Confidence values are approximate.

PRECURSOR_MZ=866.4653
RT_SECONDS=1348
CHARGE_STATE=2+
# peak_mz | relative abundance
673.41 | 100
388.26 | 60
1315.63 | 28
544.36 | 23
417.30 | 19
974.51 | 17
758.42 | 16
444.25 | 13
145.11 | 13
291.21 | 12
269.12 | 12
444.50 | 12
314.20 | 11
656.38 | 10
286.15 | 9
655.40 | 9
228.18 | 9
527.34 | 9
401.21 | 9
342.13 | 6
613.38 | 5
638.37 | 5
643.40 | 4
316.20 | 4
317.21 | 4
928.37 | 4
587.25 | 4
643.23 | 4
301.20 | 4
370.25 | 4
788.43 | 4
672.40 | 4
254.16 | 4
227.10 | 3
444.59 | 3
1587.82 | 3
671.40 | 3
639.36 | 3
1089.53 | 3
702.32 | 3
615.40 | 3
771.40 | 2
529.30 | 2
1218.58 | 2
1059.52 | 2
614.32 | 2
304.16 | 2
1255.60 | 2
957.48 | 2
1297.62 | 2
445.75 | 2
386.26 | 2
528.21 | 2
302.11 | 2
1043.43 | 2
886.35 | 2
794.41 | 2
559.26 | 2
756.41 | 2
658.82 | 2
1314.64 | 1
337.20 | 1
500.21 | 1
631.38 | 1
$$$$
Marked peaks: y1 291.21 | y2 388.26 | y3 544.36 | y4 673.41 | y5 788.43 | y6 974.51 | y7 1089.53 | y8 1218.58 | y9 1315.63 | b1 417.30 | b3 643.40 | b4 758.42 | b6 1059.52 | y2-18 370.25 | y3-17 527.34 | y4-18 655.40 | y4-17 656.38 | y5-17 771.40 | y6-17 957.48 | y9-18 1297.62 | a3 615.40 | internal-PE 227.10 | internal-RP 254.16 | internal-ER 286.15 | internal-DW 302.11 | internal-PED 342.13 | internal-WDER 587.25 | internal-PEDWD 643.23 | whole tag 145.11
Candidate: [+144.1021]-K[+144.1021]PEDWDERPK[+144.1021]
Conf.: very likely, 90%
Formula: C69[13C]9H122N19[15N]3O22
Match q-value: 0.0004
From protein: Calnexin (CANX, P27824)
Protein's organism: Homo sapiens
Observed mass: 1730.916 Da
Order not shown by the fragments: none

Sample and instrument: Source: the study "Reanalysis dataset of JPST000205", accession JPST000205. This one is from Homo sapiens. Conditions of this sample: strain: HCT116; material: cells; health: colorectal cancer; itraq mix: metastatic clone (116, 117) vs non-metastatic parent clone (114, 115). The peptides come from proteins digested with trypsin. Instrument for these spectra: LTQ Orbitrap Velos.